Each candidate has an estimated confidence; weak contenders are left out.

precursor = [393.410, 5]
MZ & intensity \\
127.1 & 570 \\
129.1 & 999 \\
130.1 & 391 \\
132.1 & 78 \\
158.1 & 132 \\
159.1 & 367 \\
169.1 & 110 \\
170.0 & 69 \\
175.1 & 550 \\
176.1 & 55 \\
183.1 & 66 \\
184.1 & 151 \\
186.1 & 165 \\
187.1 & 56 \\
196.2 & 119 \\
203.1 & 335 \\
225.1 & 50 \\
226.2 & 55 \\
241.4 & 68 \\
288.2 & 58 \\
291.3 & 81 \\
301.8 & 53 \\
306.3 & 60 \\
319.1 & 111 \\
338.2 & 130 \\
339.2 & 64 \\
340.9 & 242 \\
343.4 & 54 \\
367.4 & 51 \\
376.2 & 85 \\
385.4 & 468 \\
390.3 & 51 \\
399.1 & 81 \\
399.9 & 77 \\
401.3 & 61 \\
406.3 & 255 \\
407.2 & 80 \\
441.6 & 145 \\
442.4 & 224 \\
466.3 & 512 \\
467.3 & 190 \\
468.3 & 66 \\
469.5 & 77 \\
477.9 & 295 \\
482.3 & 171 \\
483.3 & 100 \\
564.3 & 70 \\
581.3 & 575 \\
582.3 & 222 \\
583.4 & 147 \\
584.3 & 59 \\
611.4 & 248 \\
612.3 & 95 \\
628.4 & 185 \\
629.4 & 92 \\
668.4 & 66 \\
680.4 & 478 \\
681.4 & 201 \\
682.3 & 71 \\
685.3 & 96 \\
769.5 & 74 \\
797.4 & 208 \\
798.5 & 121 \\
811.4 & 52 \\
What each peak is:
* 175.1 = y1
* 338.2 = y2
* 466.3 = y3
* 581.3 = y4
* 291.3 = y4++
* 680.4 = y5
* 340.9 = y5++
* 811.4 = y6
* 406.3 = y6++
* 186.1 = b2
* 564.3 = y4-NH3
* 169.1 = b2-NH3
* 158.1 = y1-NH3 or a2
* 159.1 = imm(W)
* 467.3 = y3 isotope
* 582.3 = y4 isotope
* 681.4 = y5 isotope
Best match: GKPLRDEWVAMVDKYR (99%)
Molecular formula: C88H139N25O24S
Share of listed intensity explained: 38%
Bonds covered: 7 of 15
Measured neutral mass: 1962.014 Da
Residues the ladder does not order: G1-K2, P3-A10

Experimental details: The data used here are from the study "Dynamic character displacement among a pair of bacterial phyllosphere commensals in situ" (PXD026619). The study's record names Rhizobium sp. Leaf68 and Sphingomonas sp. Leaf257. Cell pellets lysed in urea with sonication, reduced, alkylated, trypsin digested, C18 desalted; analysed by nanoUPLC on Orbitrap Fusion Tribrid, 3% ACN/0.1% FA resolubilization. The peptides result from digestion with trypsin. Data were collected with HCD fragmentation on Orbitrap Fusion. The fragment scans are low resolution (about ±0.5 m/z).